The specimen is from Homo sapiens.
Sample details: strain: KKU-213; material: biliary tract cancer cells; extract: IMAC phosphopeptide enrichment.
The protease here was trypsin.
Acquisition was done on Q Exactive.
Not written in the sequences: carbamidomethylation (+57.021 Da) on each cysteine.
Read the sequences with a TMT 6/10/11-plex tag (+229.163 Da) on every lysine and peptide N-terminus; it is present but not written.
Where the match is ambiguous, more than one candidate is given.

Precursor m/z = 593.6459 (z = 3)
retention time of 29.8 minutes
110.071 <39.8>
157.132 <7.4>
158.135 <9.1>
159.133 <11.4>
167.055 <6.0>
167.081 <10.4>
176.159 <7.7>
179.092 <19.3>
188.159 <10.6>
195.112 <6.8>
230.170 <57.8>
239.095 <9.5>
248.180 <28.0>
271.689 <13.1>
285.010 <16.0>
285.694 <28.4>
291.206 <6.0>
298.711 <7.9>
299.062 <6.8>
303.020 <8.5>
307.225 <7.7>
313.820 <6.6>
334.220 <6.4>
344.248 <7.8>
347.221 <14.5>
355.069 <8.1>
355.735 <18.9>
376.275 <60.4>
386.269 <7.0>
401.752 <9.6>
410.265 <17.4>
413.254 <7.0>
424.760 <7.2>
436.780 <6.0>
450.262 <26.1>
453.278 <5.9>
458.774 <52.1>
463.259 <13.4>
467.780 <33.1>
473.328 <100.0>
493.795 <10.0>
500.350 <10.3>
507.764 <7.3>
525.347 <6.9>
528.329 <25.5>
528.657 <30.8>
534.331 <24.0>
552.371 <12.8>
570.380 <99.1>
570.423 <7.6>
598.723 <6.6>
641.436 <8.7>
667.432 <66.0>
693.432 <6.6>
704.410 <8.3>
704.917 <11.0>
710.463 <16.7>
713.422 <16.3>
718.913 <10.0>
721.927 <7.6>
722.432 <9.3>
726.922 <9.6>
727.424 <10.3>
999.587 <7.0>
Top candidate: RRVS[Phospho]HS[Phospho]PPPK (prob. 99%)
Calculated mass: 1777.9159 Da; Intensity explained: 48%; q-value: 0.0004; Species: Homo sapiens; Residues the ladder does not order: S4-S6
Ions assigned:
110.071 <39.8> H immonium
157.132 <7.4> unassigned
158.135 <9.1> unassigned
159.133 <11.4> unassigned
167.055 <6.0> unassigned
167.081 <10.4> unassigned
176.159 <7.7> unassigned
179.092 <19.3> unassigned
188.159 <10.6> unassigned
195.112 <6.8> int. PP
230.170 <57.8> whole tag
239.095 <9.5> unassigned
248.180 <28.0> unassigned
271.689 <13.1> b2++
285.010 <16.0> unassigned
285.694 <28.4> y3++
291.206 <6.0> unassigned
298.711 <7.9> unassigned
299.062 <6.8> unassigned
303.020 <8.5> unassigned
307.225 <7.7> unassigned
313.820 <6.6> unassigned
334.220 <6.4> y4++
344.248 <7.8> unassigned
347.221 <14.5> unassigned
355.069 <8.1> unassigned
355.735 <18.9> b4-H3PO4++
376.275 <60.4> y1
386.269 <7.0> b1
401.752 <9.6> unassigned
410.265 <17.4> unassigned
413.254 <7.0> unassigned
424.760 <7.2> unassigned
436.780 <6.0> unassigned
450.262 <26.1> unassigned
453.278 <5.9> unassigned
458.774 <52.1> unassigned
463.259 <13.4> unassigned
467.780 <33.1> unassigned
473.328 <100.0> y2
493.795 <10.0> unassigned
500.350 <10.3> unassigned
507.764 <7.3> b6-H3PO4++
525.347 <6.9> b2-NH3
528.329 <25.5> unassigned
528.657 <30.8> unassigned
534.331 <24.0> unassigned
552.371 <12.8> y3-H2O
570.380 <99.1> y3
570.423 <7.6> unassigned
598.723 <6.6> unassigned
641.436 <8.7> b3
667.432 <66.0> y4
693.432 <6.6> unassigned
704.410 <8.3> unassigned
704.917 <11.0> unassigned
710.463 <16.7> b4-H3PO4
713.422 <16.3> unassigned
718.913 <10.0> unassigned
721.927 <7.6> unassigned
722.432 <9.3> unassigned
726.922 <9.6> unassigned
727.424 <10.3> unassigned
999.587 <7.0> unassigned